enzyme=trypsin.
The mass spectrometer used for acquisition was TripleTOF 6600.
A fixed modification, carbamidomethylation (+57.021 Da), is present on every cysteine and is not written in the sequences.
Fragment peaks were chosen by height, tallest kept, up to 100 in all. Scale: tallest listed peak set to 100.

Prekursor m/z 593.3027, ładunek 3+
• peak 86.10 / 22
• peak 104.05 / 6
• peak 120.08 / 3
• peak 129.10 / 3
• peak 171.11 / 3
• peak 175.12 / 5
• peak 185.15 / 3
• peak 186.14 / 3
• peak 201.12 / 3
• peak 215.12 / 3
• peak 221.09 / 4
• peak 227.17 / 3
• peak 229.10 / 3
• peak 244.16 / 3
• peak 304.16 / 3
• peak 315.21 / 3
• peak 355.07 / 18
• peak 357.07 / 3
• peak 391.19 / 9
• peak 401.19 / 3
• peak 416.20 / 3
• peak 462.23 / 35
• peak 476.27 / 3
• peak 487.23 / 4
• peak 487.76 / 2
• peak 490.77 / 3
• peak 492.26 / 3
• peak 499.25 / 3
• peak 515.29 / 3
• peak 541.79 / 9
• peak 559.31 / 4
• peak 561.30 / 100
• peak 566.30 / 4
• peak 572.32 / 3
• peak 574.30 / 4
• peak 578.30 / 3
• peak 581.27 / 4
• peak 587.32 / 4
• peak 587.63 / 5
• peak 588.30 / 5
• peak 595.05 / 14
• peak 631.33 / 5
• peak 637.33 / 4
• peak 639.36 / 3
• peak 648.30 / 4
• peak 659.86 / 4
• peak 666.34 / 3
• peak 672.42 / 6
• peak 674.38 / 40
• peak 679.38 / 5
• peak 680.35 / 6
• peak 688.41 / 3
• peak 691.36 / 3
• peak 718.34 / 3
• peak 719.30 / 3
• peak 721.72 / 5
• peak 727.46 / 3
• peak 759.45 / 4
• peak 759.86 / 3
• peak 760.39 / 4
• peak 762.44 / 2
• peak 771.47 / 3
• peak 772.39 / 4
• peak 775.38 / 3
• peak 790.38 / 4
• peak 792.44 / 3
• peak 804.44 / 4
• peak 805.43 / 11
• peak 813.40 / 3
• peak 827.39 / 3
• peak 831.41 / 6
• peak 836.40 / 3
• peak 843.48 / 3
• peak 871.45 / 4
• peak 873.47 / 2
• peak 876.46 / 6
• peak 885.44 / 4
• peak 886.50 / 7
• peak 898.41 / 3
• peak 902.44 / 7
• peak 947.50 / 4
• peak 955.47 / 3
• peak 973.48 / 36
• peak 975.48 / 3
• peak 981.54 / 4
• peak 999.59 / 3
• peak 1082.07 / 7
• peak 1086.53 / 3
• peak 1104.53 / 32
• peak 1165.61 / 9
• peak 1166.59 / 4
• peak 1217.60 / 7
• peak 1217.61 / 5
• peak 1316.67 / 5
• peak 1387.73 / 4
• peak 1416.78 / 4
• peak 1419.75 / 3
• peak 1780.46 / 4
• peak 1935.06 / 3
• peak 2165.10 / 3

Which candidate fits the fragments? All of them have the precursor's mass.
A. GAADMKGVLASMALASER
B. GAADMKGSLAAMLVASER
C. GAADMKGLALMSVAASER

B, which is GAADMKGSLAAMLVASER. Count the b and y ions that match: 7 for A, 19 for B and 7 for C.

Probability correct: 0.99
Annotated peaks: 86.10: imm. L/I, 104.05: imm. M, 175.12: y1, 304.16: y2, 391.19: y3, 416.20: b9^2+, 462.23: y4, 487.23: b11^2+, 561.30: y5, 574.30: y11^2+, 587.63: precursor-NH3^3+, 674.38: y6, 805.43: y7, 813.40: b9-H2O, 831.41: b9, 876.46: y8, 902.44: b10, 947.50: y9, 955.47: b11-H2O, 973.48: b11, 1086.53: b12-H2O, 1104.53: b12, 1217.60: b13, 1316.67: b14, 1387.73: b15